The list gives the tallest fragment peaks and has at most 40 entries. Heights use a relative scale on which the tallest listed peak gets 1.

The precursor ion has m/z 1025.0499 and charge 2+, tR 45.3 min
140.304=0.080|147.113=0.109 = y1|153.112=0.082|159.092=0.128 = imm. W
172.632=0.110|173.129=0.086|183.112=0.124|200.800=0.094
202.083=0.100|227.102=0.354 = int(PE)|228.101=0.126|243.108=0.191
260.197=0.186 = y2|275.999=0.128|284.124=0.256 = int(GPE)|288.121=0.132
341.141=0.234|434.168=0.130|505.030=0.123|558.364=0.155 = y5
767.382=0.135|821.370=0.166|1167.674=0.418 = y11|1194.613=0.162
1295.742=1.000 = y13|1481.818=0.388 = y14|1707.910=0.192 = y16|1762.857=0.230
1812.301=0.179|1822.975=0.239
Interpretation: GAVGGPEWGAGAVRPEQGLLK
ID confidence: 90%
Precursor mass error: +2.4 ppm | Bonds covered: 7 of 20 | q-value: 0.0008 | From protein: 3-isopropylmalate dehydrogenase (MMYC01_207735, A0A175VWJ3) | Residues: 75-95 | Measured neutral mass: 2048.085 Da

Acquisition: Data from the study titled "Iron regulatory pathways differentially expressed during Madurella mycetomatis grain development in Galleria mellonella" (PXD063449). This one is from Madurella mycetomatis. Conditions of this sample: strain: MM55; material: mycelia; treatment: iron limitation; time: 7 days; medium: iron-deplete yeast nitrogen base with glucose and glutamine, pH 6.5; extract: SDS lysate, FASP tryptic digest. Digested with trypsin. Acquisition details: instrument Q Exactive, fragmentation HCD.